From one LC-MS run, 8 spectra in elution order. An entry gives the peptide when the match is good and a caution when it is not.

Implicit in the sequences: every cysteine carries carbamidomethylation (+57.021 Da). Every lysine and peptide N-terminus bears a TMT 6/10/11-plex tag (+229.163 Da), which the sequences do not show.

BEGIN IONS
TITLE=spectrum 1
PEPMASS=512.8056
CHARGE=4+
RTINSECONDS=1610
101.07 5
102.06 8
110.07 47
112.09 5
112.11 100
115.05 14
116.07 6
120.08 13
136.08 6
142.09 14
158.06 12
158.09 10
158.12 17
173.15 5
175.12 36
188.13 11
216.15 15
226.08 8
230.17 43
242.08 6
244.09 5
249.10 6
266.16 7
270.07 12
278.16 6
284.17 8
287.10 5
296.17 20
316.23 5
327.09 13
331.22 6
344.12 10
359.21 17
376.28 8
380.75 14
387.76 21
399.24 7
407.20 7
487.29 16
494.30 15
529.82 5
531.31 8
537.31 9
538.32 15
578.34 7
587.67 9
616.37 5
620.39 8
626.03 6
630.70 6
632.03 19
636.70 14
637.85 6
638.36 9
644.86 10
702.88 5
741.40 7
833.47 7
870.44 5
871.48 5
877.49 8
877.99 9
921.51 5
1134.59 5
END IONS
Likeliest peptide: EVGKDVSDDKLR - weak, 40%
Ions assigned:
175.12 → y1 +R
380.75 → y4²⁺ +DKL
531.31 → y7²⁺ +VSD
359.21 → b1 +E
494.30 → b5²⁺
644.86 → b8²⁺ +VSD
587.67 → b10³⁺ +DK
158.09 → y1-NH3
578.34 → b7-H2O²⁺
331.22 → a1
102.06 → immonium E
112.09 → immonium R-NH3
230.17 → cleaved tag

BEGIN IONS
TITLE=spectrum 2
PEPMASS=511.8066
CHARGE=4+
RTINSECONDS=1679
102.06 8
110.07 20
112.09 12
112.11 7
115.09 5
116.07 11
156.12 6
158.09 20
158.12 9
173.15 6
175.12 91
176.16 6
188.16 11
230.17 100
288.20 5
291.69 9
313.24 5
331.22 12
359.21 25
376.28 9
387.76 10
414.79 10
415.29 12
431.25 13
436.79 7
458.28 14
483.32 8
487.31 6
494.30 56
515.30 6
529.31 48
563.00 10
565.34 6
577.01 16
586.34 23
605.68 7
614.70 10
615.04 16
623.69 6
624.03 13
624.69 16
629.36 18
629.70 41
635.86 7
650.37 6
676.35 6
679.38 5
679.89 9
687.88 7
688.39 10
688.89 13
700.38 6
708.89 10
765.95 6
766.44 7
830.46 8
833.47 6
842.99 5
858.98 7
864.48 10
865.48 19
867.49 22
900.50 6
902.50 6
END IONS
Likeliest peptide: EVGKDVSD(-18.01)EKLR - weak, 60%; EVGKDVS(-18.01)DEKLR - very weak, 25%
Species: Mus musculus
Ions assigned for the first candidate:
175.12 → y1 +R
288.20 → y2 +L
387.76 → y4²⁺ +EK
529.31 → y7²⁺ +VSD(-18.01)
359.21 → b1 +E
458.28 → b2 +V
515.30 → b3 +G
436.79 → b4²⁺ +K
494.30 → b5²⁺ +D
635.86 → b8²⁺ +VSD(-18.01)
700.38 → b9²⁺ +E
586.34 → b10³⁺ +K
158.09 → y1-NH3
331.22 → a1
487.31 → a3
102.06 → immonium E
112.09 → immonium R-NH3
230.17 → cleaved tag

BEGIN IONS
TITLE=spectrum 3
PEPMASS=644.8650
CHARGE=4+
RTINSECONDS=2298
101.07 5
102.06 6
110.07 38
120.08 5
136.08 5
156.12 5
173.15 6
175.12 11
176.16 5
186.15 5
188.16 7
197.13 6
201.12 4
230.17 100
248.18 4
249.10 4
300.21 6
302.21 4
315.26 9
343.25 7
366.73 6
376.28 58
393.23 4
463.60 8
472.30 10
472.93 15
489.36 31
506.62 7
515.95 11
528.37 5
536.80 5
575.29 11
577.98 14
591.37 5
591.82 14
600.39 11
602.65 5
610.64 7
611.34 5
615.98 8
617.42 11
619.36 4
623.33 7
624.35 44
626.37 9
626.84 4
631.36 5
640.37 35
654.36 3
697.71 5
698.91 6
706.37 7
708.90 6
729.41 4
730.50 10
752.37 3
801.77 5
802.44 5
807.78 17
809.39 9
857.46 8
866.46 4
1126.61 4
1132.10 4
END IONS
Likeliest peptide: TYEEGLKHEAN(+0.98)NLQLK with an M+1 precursor - weak, 60%; TYEEGLKHEANN(+0.98)LQLK with an M+1 precursor - very weak, 30%
Species: Mus musculus
Ions assigned for the first candidate:
376.28 → y1 +K
489.36 → y2 +L
617.42 → y3 +Q
730.50 → y4 +L
623.33 → b3 +TYE
752.37 → b4 +E
809.39 → b5 +G
640.37 → b7²⁺ +LK
708.90 → b8²⁺ +H
472.93 → b8³⁺
515.95 → b9³⁺ +E
577.98 → b11³⁺ +AN(+0.98)
615.98 → b12³⁺ +N
600.39 → y3-NH3
631.36 → b7-H2O²⁺
528.37 → internal GLK
101.07 → immonium Q
102.06 → immonium E
110.07 → immonium H
136.08 → immonium Y
230.17 → cleaved tag

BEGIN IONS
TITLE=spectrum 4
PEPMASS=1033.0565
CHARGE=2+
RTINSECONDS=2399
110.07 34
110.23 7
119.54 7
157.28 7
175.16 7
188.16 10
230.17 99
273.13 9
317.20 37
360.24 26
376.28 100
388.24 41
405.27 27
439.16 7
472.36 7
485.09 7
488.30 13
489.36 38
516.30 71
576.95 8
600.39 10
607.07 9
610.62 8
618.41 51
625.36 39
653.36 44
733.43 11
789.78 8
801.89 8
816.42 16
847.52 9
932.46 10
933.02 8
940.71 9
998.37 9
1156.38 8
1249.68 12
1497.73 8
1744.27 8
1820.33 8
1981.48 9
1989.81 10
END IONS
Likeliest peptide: SAQHYTETALDEIK with an M+1 precursor - very strong, 99%
PTMs: only the fixed ones
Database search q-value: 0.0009
Species: Mus musculus
Ions assigned:
376.28 → y1 +K
489.36 → y2 +I
618.41 → y3 +E
733.43 → y4 +D
317.20 → b1 +S
388.24 → b2 +A
516.30 → b3 +Q
653.36 → b4 +H
816.42 → b5 +Y
600.39 → y3-H2O
360.24 → a2
488.30 → a3
625.36 → a4
110.07 → immonium H
230.17 → cleaved tag

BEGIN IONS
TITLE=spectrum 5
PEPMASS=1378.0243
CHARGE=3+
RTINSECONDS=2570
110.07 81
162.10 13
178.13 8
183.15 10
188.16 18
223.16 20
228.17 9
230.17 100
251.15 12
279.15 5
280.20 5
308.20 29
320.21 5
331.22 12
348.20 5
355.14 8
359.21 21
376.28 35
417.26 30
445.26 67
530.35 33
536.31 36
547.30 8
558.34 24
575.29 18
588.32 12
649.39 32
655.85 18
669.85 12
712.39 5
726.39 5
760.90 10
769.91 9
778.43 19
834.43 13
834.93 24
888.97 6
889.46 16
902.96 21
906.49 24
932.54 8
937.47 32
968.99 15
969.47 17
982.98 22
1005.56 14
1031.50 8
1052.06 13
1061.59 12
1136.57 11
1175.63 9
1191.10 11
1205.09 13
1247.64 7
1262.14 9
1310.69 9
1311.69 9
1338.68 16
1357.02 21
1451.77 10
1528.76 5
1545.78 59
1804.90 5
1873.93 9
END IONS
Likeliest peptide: ESEKENYLSEHCPPLHIP(+15.99)GSMSEVQELCK with an M+1 precursor - moderate, 70%; ESEKENYLSEHCPPLHIPGSM(+15.99)SEVQELCK with an M+1 precursor - very weak, 30%
Species: Mus musculus
Ions assigned for the first candidate:
376.28 → y1 +K
536.31 → y2 +C
649.39 → y3 +L
778.43 → y4 +E
906.49 → y5 +Q
1005.56 → y6 +V
359.21 → b1 +E
575.29 → b3 +SE
932.54 → b4 +K
1061.59 → b5 +E
1175.63 → b6 +N
588.32 → b6²⁺
1338.68 → b7 +Y
669.85 → b7²⁺
1451.77 → b8 +L
726.39 → b8²⁺
769.91 → b9²⁺ +S
834.43 → b10²⁺ +E
1804.90 → b11 +H
902.96 → b11²⁺
982.98 → b12²⁺ +C
1031.50 → b13²⁺ +P
1136.57 → b15²⁺ +PL
1205.09 → b16²⁺ +H
889.46 → y5-NH3
760.90 → b9-H2O²⁺
331.22 → a1
547.30 → a3
1310.69 → a7
223.16 → internal LH-CO
251.15 → internal LH
308.20 → internal PPL
348.20 → internal PLH
355.14 → internal CPP
445.26 → internal PPLH
558.34 → internal PPLHI
110.07 → immonium H
230.17 → cleaved tag
834.93 → b10²⁺ M+1
1311.69 → a7 M+1

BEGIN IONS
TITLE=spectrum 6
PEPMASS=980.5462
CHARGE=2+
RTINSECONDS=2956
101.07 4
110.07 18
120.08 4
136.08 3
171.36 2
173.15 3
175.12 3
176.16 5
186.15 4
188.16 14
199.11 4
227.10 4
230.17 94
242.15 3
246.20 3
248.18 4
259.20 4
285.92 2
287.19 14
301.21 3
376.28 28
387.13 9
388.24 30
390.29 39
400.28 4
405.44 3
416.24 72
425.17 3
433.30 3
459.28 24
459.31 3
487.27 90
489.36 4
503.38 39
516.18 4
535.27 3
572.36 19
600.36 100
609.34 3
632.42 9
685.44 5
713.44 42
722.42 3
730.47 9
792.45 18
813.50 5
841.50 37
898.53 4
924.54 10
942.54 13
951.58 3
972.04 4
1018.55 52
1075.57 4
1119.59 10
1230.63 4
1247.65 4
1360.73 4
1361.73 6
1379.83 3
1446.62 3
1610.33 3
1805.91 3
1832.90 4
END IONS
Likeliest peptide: GEALLQTPECE(+14.02)IK - moderate, 80%
Ions assigned:
376.28 → y1 +K
489.36 → y2 +I
632.42 → y3 +E(+14.02)
792.45 → y4 +C
1018.55 → y6 +PE
1119.59 → y7 +T
1247.65 → y8 +Q
1360.73 → y9 +L
287.19 → b1 +G
416.24 → b2 +E
487.27 → b3 +A
600.36 → b4 +L
713.44 → b5 +L
841.50 → b6 +Q
942.54 → b7 +T
1230.63 → y8-NH3
924.54 → b7-H2O
259.20 → a1
388.24 → a2
459.28 → a3
572.36 → a4
685.44 → a5
813.50 → a6
972.04 → precursor-NH3²⁺
199.11 → internal TP
227.10 → internal PE
242.15 → internal LQ
387.13 → internal PEC
101.07 → immonium Q
230.17 → cleaved tag
1361.73 → y9 M+1

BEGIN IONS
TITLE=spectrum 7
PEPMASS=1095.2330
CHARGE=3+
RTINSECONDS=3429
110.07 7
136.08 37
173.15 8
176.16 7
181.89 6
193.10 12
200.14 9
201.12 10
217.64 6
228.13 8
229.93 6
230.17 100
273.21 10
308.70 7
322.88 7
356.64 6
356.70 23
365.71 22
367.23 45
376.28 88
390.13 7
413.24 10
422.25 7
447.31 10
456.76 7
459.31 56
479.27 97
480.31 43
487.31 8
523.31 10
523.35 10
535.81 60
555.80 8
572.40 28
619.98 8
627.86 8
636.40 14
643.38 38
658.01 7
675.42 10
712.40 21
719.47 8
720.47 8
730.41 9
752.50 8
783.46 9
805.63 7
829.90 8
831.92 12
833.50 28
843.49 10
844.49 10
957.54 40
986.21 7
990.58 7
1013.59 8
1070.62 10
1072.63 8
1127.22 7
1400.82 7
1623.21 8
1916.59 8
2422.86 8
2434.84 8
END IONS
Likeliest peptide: HLYSLNLLSTEGSGYEYDINFLM(+15.99)K with an M+2 precursor - moderate, 80%; HLYSLNLLSTEGSGYEYDIN(+0.98)FLM(+15.99)K with an M+1 precursor - very weak, 10%
Species: Mus musculus
Ions assigned for the first candidate:
376.28 → y1 +K
523.31 → y2 +M(+15.99)
636.40 → y3 +L
783.46 → y4 +F
367.23 → b1 +H
480.31 → b2 +L
643.38 → b3 +Y
730.41 → b4 +S
365.71 → b4²⁺
843.49 → b5 +L
422.25 → b5²⁺
957.54 → b6 +N
479.27 → b6²⁺
1070.62 → b7 +L
535.81 → b7²⁺
459.31 → y2-CH4SO
572.40 → y3-CH4SO
719.47 → y4-CH4SO
833.50 → y5-CH4SO
712.40 → b4-H2O
356.70 → b4-H2O²⁺
413.24 → b5-H2O²⁺
200.14 → internal LN-CO
201.12 → internal SL
228.13 → internal LN
110.07 → immonium H
136.08 → immonium Y
230.17 → cleaved tag
720.47 → y4-CH4SO M+1
844.49 → b5 M+1

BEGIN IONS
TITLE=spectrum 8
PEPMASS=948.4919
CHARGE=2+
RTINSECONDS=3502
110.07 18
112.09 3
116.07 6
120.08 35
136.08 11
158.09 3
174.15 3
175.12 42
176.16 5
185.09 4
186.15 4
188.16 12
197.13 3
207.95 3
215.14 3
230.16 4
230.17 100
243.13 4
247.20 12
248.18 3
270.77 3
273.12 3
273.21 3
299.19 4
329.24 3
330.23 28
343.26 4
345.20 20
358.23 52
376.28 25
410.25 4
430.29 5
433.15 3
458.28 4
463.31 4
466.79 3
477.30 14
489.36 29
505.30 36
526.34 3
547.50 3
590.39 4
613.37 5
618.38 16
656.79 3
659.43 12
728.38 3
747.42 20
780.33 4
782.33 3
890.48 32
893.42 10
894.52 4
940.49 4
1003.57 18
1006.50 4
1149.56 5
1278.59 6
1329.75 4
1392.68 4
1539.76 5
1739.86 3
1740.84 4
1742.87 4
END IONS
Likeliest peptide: QFLEE(+14.02)LLTTQCDR - strong, 90%
PTMs: methylation on E5
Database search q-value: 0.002
Ions assigned:
175.12 → y1 +R
780.33 → y6
893.42 → y7 +L
1006.50 → y8 +L
1149.56 → y9 +E(+14.02)
1278.59 → y10 +E
358.23 → b1 +Q
505.30 → b2 +F
618.38 → b3 +L
747.42 → b4 +E
890.48 → b5 +E(+14.02)
1003.57 → b6 +L
158.09 → y1-NH3
273.12 → y2-NH3
433.15 → y3-NH3
330.23 → a1
477.30 → a2
590.39 → a3
197.13 → internal LT-H2O
215.14 → internal LT
243.13 → internal LE
112.09 → immonium R-NH3
120.08 → immonium F
230.17 → cleaved tag

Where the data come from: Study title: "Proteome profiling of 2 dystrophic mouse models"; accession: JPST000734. Organism(s): Mus musculus. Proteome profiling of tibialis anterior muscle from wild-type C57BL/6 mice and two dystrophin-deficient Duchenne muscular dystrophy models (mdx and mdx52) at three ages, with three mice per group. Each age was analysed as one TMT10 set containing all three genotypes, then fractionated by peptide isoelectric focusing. The sample: strain: C57BL/6 background; material: tibialis anterior muscle; health: mixed: healthy and Duchenne muscular dystrophy models; time: 16 weeks of age; multiplexed genotypes: wild type, mdx, mdx52 (3 mice each); fraction: IEF fraction 66. Proteolysis was carried out with trypsin. Acquisition: HCD on Q Exactive.